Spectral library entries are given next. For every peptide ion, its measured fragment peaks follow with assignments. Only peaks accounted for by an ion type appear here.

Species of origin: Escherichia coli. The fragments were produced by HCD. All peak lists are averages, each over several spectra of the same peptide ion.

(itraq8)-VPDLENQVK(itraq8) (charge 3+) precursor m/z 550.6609
101.072 14 imm(Q)
102.056 21 imm(E)
305.211 30 whole tag
326.174 8 internal PDL
376.287 9 a1
404.281 100 b1
451.319 76 y1
455.217 6 internal PDLE
616.363 27 b3
729.448 8 b4
858.490 6 b5
Chance of being right: 99%

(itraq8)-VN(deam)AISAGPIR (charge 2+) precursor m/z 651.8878
155.082 12 internal GP
158.093 14 y1-NH3
175.120 89 y1
183.150 25 internal PI-CO
211.145 13 internal PI
305.210 36 whole tag
368.231 26 y3-NH3
376.287 13 a1
404.280 69 b1
425.253 28 y4-NH3
442.281 16 y4
513.317 11 y5
519.307 64 b2
583.324 8 y6-NH3
590.345 23 b3
600.350 29 y6
703.431 11 b4
713.435 14 y7
784.472 100 y8
882.475 10 y9-NH3
899.500 85 y9
918.521 17 b7
Chance of being right: 99%

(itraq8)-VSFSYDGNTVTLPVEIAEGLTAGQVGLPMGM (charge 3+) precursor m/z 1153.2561
101.072 5 imm(Q)
104.054 10 imm(M)
136.077 7 imm(Y)
150.059 6 y1
189.071 6 y2-H2O
207.082 12 y2
257.127 5 internal AGQ
258.111 5 internal AEG
268.168 6 internal GLP
286.125 19 internal PMG
305.213 7 whole tag
326.174 43 internal PVE
338.123 17 y3
404.281 34 b1
411.267 6 internal VTLP
435.177 100 y4
439.260 18 internal LPVE
491.315 7 b2
510.297 9 internal PVEIA
725.417 10 b4
888.487 6 b5
1003.509 21 b6
1060.534 6 b7
1174.579 15 b8
1257.611 6 b9-H2O
1275.626 14 b9
1356.683 6 b10-H2O
1374.695 13 b10
1457.734 15 b11-H2O
1475.747 14 b11
1570.819 14 b12-H2O
1588.830 24 b12
Chance of being right: 98%

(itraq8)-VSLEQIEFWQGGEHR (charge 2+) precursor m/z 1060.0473
110.072 16 imm(H)
175.120 47 y1
295.152 6 y2-NH3
305.211 30 whole tag
312.180 46 y2
376.286 21 a1
404.280 100 b1
473.304 15 b2-H2O
491.314 25 b2
538.243 6 y5-NH3
555.266 17 y5
576.400 6 a3
586.387 7 b3-H2O
604.401 10 b3
683.328 13 y6
705.445 5 a4
733.443 19 b4
861.500 20 b5
869.405 12 y7
974.588 12 b6
1016.474 19 y8
1051.054 6 p-H2O 2+
1051.550 14 p-NH3 2+
1103.632 12 b7
1145.520 22 y9
1258.606 14 y10
1369.645 6 y11-NH3
1386.665 17 y11
1515.707 17 y12
1628.804 12 y13
1698.782 6 y14-NH3
1715.828 51 y14
Chance of being right: 99%

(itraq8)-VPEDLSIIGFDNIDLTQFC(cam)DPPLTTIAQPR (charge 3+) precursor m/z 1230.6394
101.072 5 imm(Q)
175.120 18 y1
201.125 4 internal LS
229.120 4 internal DL
230.079 5 internal DN
230.115 9 internal TQ
255.147 8 y2-NH3
272.174 60 y2
305.211 16 whole tag
308.200 5 internal PPL
342.132 8 internal PED
343.164 4 internal DNI
376.288 10 a1
400.234 8 y3
404.281 100 b1
409.250 7 internal PPLT
455.217 4 internal PEDL
471.272 17 y4
547.326 17 y10 2+
584.357 8 y5
630.377 4 b3
655.334 4 internal PEDLSI
685.407 8 y6
745.402 9 b4
786.456 13 y7
858.493 5 b5
945.522 11 b6
996.591 8 y9
1040.596 7 b7-H2O
1058.614 12 b7
1076.614 5 y10-NH3
1093.646 85 y10
1171.695 14 b8
1208.677 8 y11
1368.707 7 y12
1369.688 5 y12 isotope
1515.774 8 y13
Chance of being right: 99%

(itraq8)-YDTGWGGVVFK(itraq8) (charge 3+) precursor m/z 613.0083
136.077 16 imm(Y)
159.093 100 imm(W)
214.120 11 internal GGV
299.697 11 y2 2+
305.211 25 whole tag
440.281 30 a1
451.319 98 y1
468.276 32 b1
598.388 95 y2
684.354 14 b3
697.457 43 y3
723.365 10 b4-H2O
741.374 48 b4
899.460 13 a5
927.452 12 b5
984.476 15 b6
1041.499 70 b7
1112.573 12 a8
1140.567 19 b8
Chance of being right: 99%